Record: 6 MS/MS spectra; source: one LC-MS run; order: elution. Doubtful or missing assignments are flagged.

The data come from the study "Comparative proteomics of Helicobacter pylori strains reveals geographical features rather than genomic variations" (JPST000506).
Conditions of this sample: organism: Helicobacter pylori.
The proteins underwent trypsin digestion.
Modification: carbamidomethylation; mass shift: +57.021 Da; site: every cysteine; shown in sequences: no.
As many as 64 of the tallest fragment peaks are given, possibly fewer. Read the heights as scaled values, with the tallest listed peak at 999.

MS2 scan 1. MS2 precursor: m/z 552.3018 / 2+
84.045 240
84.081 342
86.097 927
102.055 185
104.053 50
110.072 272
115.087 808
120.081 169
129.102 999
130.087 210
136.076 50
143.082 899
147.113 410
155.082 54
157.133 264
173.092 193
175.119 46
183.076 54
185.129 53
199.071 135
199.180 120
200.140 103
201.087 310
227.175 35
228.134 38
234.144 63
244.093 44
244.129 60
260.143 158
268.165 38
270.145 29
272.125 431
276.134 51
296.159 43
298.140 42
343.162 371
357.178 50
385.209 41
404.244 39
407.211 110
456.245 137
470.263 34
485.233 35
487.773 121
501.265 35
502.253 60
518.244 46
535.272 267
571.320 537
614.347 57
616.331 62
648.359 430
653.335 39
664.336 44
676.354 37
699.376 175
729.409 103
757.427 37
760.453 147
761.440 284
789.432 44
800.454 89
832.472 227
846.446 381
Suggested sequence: none found
Several fragments fit a peptide of similar m/z: MKFQPLGER/2 at m/z 553.30, with 175.119 [y1]; 260.143 [b2]; 407.211 [b3]; 535.272 [b4]; 571.320 [y5]; 699.376 [y6]; 846.446 [y7]

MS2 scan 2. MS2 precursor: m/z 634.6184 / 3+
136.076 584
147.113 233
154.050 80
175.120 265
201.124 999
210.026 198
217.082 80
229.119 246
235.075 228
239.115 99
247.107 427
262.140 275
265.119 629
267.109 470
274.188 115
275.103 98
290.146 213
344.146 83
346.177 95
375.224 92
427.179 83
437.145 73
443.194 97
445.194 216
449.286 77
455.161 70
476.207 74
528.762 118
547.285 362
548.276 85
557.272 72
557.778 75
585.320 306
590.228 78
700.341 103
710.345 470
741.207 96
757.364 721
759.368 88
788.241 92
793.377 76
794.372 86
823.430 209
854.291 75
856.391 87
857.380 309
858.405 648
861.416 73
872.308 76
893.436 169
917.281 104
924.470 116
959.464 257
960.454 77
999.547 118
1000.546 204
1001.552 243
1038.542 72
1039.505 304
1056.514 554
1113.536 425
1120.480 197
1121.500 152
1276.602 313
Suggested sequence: no reliable match

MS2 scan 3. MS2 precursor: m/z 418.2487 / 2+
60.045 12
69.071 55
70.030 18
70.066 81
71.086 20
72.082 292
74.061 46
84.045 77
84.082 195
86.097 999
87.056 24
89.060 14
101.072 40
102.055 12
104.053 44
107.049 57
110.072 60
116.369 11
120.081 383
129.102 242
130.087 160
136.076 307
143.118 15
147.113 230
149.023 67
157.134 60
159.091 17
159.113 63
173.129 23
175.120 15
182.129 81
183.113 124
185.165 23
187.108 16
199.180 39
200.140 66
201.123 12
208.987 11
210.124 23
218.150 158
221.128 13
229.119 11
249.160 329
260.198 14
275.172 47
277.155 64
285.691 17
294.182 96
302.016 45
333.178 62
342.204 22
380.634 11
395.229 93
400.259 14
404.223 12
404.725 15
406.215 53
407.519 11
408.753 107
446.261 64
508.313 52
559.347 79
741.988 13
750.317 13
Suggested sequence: IYILDAK 90%
Modifications: none | Calculated mass: 834.4851 Da | Matched intensity: 55% | Order taken from the database: I1-Y2
Labelled peaks: 84.082 [K-NH3 immonium]; 86.097 [L/I immonium]; 129.102 [y1-H2O]; 130.087 [y1-NH3]; 136.076 [Y immonium]; 147.113 [y1]; 200.140 [y2-H2O]; 201.123 [y2-NH3]; 218.150 [y2]; 229.119 [LD internal]; 249.160 [a2]; 277.155 [b2]; 333.178 [y3]; 342.204 [ILD internal]; 446.261 [y4]; 559.347 [y5]

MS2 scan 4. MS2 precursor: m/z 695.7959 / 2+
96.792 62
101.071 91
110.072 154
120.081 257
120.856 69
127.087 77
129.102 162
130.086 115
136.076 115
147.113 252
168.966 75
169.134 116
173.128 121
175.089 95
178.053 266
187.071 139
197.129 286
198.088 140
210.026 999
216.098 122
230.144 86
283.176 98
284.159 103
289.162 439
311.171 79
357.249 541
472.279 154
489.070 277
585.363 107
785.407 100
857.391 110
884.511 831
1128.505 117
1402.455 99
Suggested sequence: unknown

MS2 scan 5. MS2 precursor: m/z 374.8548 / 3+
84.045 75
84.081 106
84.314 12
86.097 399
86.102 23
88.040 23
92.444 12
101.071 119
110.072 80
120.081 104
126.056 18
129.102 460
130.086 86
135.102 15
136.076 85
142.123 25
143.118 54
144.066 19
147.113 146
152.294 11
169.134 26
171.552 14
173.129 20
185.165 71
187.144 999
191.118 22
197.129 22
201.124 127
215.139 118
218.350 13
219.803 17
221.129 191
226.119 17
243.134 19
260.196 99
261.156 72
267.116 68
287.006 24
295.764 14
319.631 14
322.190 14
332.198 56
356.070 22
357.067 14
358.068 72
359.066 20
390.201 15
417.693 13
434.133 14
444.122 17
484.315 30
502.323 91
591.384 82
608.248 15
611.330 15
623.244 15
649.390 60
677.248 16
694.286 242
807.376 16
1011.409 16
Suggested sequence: no peptide assigned

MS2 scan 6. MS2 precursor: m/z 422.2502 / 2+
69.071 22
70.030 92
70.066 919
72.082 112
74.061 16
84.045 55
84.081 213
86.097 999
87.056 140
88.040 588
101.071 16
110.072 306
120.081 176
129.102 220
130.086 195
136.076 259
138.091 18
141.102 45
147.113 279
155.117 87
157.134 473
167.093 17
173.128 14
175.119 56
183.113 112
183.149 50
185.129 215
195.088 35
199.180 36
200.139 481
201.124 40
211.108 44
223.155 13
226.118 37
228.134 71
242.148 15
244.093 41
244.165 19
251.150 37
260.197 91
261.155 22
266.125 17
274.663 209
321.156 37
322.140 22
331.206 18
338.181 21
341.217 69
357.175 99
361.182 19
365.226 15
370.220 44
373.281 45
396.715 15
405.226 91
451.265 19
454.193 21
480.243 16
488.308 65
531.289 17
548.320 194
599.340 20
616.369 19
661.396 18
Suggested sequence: NLQDLLK 75%; else NLQDLIK 20%
Leucine and isoleucine cannot be told apart here.
Labelled peaks for the leading candidate: 84.045 [Q-NH3 immonium]; 84.081 [K-NH3 immonium]; 86.097 [L/I immonium]; 87.056 [a1]; 88.040 [D immonium]; 101.071 [Q immonium]; 129.102 [y1-H2O]; 130.086 [y1-NH3]; 147.113 [y1]; 200.139 [a2]; 211.108 [b2-NH3]; 228.134 [b2]; 260.197 [y2]; 338.181 [b3-H2O]; 357.175 [LQD internal]; 365.226 [y6++]; 373.281 [y3]; 454.193 [b4-NH3]; 488.308 [y4]; 599.340 [y5-NH3]; 616.369 [y5]